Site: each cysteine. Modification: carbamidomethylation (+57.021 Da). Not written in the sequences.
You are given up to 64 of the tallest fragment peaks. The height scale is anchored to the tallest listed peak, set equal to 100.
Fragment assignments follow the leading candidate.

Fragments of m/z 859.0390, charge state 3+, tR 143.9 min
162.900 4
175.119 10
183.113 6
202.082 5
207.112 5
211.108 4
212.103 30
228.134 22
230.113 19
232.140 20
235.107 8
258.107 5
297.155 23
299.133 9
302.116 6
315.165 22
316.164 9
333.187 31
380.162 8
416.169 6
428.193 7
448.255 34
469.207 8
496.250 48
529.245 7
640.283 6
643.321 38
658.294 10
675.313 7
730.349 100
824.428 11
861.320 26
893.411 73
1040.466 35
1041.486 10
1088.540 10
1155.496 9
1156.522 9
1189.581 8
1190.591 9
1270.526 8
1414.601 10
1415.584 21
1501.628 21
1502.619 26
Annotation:
ion	m/z
y1+ +R	175.12
y2+ +G	232.14
y3+ +T	333.19
y4+ +Y	496.25
y5+ +F	643.32
y6+ +S	730.35
y7+ +Y	893.41
y9+ +DF	1155.50
y10+ +D	1270.53
y12+ +GS	1414.60
y13+ +S	1501.63
b2+ +LN	228.13
b3+ +S	315.17
b6+ +MTQ	675.31
y3-NH3+	316.16
b2-NH3+	211.11
b3-H2O+	297.16
b4-H2O+	428.19
b5-H2O+	529.25
b6-NH3+	658.29
int(NS)	202.08
int(SF-CO)	207.11
int(PN)	212.10
int(TQ)	230.11
int(SF)	235.11
int(PNS)	299.13
int(FYTG)	469.21
y13+ 13C	1502.62
Candidate sequences:
1. LNSMTQPNSTSGSDDFYSFYTGR: confident
Modified residues: none
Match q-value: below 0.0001
Protein match: Tyrosine porin OpdT (opdT, Q9I0X7)
Position in protein: 192-214
Organism: Pseudomonas aeruginosa

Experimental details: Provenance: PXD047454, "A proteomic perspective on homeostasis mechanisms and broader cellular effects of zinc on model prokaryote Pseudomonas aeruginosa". The sample was sourced from Pseudomonas aeruginosa PAO1. Conditions of this sample: material: cells; medium: M9 minimal medium; time: 16 h (mid-log phase). Peptides were generated by digestion with trypsin. MS used: Q Exactive.